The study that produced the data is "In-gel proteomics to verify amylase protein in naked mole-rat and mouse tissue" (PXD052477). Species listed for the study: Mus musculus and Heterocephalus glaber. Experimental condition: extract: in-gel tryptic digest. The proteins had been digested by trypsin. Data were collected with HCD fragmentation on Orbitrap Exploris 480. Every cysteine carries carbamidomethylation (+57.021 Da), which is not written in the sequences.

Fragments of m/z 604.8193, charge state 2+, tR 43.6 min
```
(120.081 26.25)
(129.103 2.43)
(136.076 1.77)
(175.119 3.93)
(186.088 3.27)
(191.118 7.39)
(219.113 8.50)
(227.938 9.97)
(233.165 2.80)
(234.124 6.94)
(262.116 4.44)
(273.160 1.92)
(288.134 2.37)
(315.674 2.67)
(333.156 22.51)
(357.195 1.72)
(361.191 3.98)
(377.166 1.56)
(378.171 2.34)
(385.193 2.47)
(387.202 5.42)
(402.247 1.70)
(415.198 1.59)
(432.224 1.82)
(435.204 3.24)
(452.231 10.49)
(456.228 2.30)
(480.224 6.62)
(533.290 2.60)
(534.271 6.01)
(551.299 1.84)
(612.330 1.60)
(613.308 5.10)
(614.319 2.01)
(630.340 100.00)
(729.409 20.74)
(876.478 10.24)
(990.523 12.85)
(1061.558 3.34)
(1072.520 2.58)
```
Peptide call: FANFVPMGVAR (99%)
Modifications: none
Elemental formula: C56H85N15O13S
Precursor mass error: +5.7 ppm
Intensity explained: 81%
Bonds covered: 8 of 10
Organism: Heterocephalus glaber
Fragment annotation:
```
(120.081 26.25) = imm F
(129.103 2.43) = unassigned
(136.076 1.77) = unassigned
(175.119 3.93) = y1
(186.088 3.27) = internal-AN
(191.118 7.39) = a2
(219.113 8.50) = b2
(227.938 9.97) = unassigned
(233.165 2.80) = unassigned
(234.124 6.94) = unassigned
(262.116 4.44) = unassigned
(273.160 1.92) = unassigned
(288.134 2.37) = unassigned
(315.674 2.67) = y6²⁺
(333.156 22.51) = b3
(357.195 1.72) = unassigned
(361.191 3.98) = internal-NFV
(377.166 1.56) = unassigned
(378.171 2.34) = unassigned
(385.193 2.47) = internal-VPMG
(387.202 5.42) = unassigned
(402.247 1.70) = y4
(415.198 1.59) = unassigned
(432.224 1.82) = internal-ANFV
(435.204 3.24) = unassigned
(452.231 10.49) = a4
(456.228 2.30) = internal-PMGVA
(480.224 6.62) = b4
(533.290 2.60) = y5
(534.271 6.01) = unassigned
(551.299 1.84) = unassigned
(612.330 1.60) = unassigned
(613.308 5.10) = y6-NH3
(614.319 2.01) = unassigned
(630.340 100.00) = y6
(729.409 20.74) = y7
(876.478 10.24) = y8
(990.523 12.85) = y9
(1061.558 3.34) = y10
(1072.520 2.58) = unassigned
```